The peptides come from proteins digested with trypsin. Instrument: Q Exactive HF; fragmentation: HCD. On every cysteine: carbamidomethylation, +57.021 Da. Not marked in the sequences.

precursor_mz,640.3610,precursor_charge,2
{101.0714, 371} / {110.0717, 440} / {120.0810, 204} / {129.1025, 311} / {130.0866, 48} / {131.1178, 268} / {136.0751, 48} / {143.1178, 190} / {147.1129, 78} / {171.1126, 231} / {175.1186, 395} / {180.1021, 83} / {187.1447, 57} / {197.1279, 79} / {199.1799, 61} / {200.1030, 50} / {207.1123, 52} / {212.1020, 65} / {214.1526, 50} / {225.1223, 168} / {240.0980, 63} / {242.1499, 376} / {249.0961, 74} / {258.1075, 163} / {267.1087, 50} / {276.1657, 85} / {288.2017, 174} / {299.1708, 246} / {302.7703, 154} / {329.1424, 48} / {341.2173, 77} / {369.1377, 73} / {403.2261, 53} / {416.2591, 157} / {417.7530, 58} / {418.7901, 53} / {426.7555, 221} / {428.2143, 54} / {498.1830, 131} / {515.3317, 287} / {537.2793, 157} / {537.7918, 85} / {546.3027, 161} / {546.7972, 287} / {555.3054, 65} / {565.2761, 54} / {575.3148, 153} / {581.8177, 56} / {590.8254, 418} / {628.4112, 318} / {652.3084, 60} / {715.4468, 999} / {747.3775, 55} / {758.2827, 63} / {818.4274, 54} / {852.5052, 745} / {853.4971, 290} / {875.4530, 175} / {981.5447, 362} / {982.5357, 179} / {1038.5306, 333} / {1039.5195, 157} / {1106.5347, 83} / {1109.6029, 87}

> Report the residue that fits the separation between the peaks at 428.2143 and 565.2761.
The distance between the peaks is 137.0618, which fits the residue mass of histidine (H), 137.0589.

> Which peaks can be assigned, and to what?
m/z 101.07: imm. Q
m/z 110.07: imm. H
m/z 143.12: a2
m/z 171.11: b2
m/z 175.12: y1
m/z 200.10: internal AQ
m/z 214.15: internal QI-CO
m/z 240.10: internal QE-H2O
m/z 242.15: internal QI
m/z 249.10: internal EH-H2O
m/z 258.11: internal QE
m/z 267.11: internal EH
m/z 288.20: y2
m/z 299.17: b3
m/z 329.14: internal AQE
m/z 341.22: internal IVQ
m/z 416.26: y3
m/z 417.75: y7-H2O^2+
m/z 426.76: y7^2+
m/z 428.21: b4
m/z 515.33: y4
m/z 537.28: a5
m/z 546.30: y9-H2O^2+
m/z 546.80: y9-NH3^2+
m/z 555.31: y9^2+
m/z 565.28: b5
m/z 581.82: y10-H2O^2+
m/z 590.83: y10^2+
m/z 628.41: y5
m/z 652.31: b6
m/z 715.45: y6
m/z 747.38: b7-H2O
m/z 852.51: y7
m/z 981.54: y8
m/z 1109.60: y9

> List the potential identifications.
VAQEHSIVQIR
ID confidence: 99%